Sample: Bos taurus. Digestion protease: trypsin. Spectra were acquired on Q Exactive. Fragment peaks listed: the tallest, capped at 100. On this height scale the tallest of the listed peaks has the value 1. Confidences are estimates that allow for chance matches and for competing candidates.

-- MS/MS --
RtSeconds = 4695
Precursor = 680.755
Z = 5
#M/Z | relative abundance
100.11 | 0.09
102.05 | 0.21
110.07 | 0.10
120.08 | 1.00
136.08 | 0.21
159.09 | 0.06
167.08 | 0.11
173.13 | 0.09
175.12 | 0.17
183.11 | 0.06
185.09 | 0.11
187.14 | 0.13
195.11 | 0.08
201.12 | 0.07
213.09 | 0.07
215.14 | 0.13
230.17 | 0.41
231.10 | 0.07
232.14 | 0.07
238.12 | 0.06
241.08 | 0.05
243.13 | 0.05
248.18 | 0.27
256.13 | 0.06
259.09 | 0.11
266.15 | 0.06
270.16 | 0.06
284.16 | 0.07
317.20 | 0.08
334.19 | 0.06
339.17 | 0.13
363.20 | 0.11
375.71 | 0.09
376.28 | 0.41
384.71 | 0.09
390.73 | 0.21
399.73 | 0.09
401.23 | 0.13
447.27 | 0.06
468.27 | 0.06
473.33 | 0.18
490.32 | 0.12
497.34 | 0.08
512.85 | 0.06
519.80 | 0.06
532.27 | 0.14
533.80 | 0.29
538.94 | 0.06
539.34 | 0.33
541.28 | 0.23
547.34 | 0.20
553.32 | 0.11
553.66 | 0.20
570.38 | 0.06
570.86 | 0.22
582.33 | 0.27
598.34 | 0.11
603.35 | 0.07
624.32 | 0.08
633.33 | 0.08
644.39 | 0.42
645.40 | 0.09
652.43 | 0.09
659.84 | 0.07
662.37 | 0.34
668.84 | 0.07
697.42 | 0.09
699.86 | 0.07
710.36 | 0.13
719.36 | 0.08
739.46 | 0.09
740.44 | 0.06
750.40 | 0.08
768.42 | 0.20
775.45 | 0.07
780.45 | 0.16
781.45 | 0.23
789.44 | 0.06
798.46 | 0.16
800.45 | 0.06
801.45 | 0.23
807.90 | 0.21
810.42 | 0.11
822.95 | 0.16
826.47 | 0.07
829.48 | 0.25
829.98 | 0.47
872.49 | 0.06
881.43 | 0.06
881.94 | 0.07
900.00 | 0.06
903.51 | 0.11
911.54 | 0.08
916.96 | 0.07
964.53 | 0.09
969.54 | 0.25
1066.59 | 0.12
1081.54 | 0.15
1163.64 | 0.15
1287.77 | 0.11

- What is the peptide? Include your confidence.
  [TMT6plex]-THAAGTPSEPSATVTIEELDPPPAPTLTVDR [secure, 99%]

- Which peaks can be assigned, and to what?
  175.12 [y1], 195.11 [y3++], 603.35 [y5], 801.45 [y7], 401.23 [y7++], 872.49 [y8], 969.54 [y9], 1066.59 [y10], 533.80 [y10++], 1163.64 [y11], 582.33 [y11++], 468.27 [b2], 270.16 [b3++], 334.19 [b5++], 768.42 [b6], 384.71 [b6++], 1081.54 [b9], 541.28 [b9++], 633.33 [b11++], 668.84 [b12++], 719.36 [b13++], 750.40 [b6-H2O], 375.71 [b6-H2O++], 532.27 [b9-H2O++], 624.32 [b11-H2O++], 659.84 [b12-H2O++], 710.36 [b13-H2O++], 810.42 [b15-H2O++], 238.12 [internal GTP-H2O], 256.13 [internal GTP], 266.15 [internal PPA], 363.20 [internal PPPA], 102.05 [Imm-E], 110.07 [Imm-H], 230.17 [whole tag]

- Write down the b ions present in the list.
  b2, b3, b5, b6, b9, b11, b12 and b13.

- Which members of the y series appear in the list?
  y1, y3, y5, y7, y8, y9, y10 and y11.

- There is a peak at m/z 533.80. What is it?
  The signal at m/z 533.80 corresponds to y10++, namely the last 10 residues (PPAPTLTVDR), charge 2+.